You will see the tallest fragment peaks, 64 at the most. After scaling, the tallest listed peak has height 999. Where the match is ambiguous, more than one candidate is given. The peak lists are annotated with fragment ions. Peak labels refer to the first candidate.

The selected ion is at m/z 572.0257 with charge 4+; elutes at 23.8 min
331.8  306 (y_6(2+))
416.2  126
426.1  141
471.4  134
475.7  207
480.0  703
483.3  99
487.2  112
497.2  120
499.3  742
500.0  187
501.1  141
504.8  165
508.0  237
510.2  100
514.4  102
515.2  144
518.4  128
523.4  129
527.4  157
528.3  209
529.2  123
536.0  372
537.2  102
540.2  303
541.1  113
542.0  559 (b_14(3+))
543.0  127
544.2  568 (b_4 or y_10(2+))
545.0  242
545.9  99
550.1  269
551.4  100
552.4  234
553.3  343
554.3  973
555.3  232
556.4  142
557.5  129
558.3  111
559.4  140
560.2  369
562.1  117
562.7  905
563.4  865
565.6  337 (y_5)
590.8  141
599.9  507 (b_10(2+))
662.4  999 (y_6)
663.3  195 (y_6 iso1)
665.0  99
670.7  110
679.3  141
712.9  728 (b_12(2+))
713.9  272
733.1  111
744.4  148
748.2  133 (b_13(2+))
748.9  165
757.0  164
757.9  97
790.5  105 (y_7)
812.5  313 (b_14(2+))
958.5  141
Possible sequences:
  RHYSPEDEPSPEAQPIAAYK [high]
PTMs: none
Chemical formula: C101H149N27O34
Theoretical neutral mass: 2284.0760 Da
Precursor mass error: -1.0 ppm
Bonds covered: 5 of 19
Termini: one end was not made by the enzyme
Order not fixed by the main ion series: R1-S10, P11-E12, I16-K20

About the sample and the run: Run on Orbitrap Fusion ETD, fragmented with CID. MS2 resolution: low (0.5 m/z tolerance). Origin: chemical peptide synthesis.